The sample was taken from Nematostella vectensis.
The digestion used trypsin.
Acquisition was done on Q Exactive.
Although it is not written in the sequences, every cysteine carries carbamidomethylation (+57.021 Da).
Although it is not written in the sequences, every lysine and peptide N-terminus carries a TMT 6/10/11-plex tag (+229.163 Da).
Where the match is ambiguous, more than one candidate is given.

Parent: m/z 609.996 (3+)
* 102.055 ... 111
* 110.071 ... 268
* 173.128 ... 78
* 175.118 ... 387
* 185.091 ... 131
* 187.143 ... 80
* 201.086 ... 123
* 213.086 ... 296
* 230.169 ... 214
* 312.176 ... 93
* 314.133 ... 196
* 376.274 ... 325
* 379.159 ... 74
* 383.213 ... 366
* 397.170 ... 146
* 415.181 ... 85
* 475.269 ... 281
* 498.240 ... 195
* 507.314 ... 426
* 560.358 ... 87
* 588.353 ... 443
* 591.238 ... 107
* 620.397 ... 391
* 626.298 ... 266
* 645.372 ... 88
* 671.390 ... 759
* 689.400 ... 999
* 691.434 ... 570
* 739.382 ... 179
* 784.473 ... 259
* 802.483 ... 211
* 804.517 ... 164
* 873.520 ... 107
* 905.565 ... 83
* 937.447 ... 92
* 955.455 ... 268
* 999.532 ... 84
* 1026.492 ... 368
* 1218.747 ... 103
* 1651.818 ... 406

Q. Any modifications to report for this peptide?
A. No, there is none to report.

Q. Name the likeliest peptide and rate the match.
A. ASSLTIAESLQDAHR - 0.99

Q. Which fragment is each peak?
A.
* 689.400 = b5
* 671.390 = b5-H2O
* 588.353 = b4
* 175.118 = y1
* 1026.492 = y9
* 383.213 = y3
* 475.269 = b3
* 110.071 = imm. H
* 955.455 = y8
* 626.298 = y5
* 784.473 = b6-H2O
* 230.169 = intact tag
* 802.483 = b6
* 498.240 = y4
* 739.382 = y6
* 201.086 = internal AE
* 102.055 = imm. E
* 873.520 = b7
* 312.176 = y2
* 937.447 = y8-H2O
* 560.358 = a4

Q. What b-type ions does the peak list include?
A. b3, b4, b5, b6 and b7.